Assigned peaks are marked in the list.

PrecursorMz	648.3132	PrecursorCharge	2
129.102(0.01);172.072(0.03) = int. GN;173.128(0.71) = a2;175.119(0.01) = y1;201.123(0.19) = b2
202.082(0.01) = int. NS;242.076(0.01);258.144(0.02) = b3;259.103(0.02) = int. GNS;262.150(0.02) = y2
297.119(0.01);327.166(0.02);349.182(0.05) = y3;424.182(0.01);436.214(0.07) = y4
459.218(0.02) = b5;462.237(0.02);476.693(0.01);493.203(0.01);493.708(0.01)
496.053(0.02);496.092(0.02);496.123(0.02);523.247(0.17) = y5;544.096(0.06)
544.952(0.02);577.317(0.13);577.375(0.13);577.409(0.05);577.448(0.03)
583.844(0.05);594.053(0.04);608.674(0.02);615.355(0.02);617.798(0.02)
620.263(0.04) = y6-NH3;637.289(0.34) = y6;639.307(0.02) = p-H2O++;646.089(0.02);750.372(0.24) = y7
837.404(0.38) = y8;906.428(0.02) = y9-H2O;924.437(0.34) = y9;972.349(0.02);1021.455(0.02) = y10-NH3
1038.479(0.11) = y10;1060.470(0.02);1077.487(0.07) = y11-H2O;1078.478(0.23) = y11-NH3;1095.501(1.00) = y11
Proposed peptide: TVGNSSLNSSSSR
Match confidence: confident
Elemental formula: C49H86N18O23; Theoretical neutral mass: 1294.6113 Da; Precursor error: +0.4 ppm

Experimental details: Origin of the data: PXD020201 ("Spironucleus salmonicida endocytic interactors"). Sample origin: Spironucleus salmonicida. The sample: extract: native anti-HA co-immunoprecipitation eluate. Peptides were produced with trypsin as the protease. Spectra from Orbitrap Fusion Lumos.